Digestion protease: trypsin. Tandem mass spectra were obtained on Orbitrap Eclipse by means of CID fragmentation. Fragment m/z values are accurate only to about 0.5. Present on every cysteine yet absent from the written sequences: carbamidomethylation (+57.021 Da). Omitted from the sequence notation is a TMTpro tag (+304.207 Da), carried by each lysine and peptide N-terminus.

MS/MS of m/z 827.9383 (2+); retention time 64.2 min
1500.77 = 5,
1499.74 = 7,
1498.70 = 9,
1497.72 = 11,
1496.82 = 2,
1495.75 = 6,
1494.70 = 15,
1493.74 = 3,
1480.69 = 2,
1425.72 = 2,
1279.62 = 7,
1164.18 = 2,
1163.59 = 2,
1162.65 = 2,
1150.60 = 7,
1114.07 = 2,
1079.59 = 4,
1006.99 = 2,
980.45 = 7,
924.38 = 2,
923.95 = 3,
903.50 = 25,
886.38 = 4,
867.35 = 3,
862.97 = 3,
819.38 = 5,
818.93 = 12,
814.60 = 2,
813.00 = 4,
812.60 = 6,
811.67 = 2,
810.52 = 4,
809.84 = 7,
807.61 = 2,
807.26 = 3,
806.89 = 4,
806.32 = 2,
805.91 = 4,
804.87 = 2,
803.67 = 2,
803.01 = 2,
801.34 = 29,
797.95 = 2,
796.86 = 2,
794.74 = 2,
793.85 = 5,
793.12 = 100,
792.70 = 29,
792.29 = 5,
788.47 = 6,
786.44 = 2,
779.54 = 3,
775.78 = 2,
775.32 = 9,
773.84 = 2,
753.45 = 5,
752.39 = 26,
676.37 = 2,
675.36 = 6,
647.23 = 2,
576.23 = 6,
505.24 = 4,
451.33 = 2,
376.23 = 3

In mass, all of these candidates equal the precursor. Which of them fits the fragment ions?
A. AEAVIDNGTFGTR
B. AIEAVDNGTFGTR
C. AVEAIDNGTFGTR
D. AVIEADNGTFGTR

Choice A, AEAVIDNGTFGTR.

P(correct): 99%
Peaks accounted for: 752.39: y7, 903.50: b6, 818.93: precursor-H2O++, 1279.62: y12, 1150.60: y11, 980.45: y9, 675.36: b4, 788.47: b5, 576.23: b3, 753.45: y7 isotope, 1079.59: y10, 505.24: b2, 867.35: y8, 376.23: b1, 676.37: b4 isotope, 1480.69: b12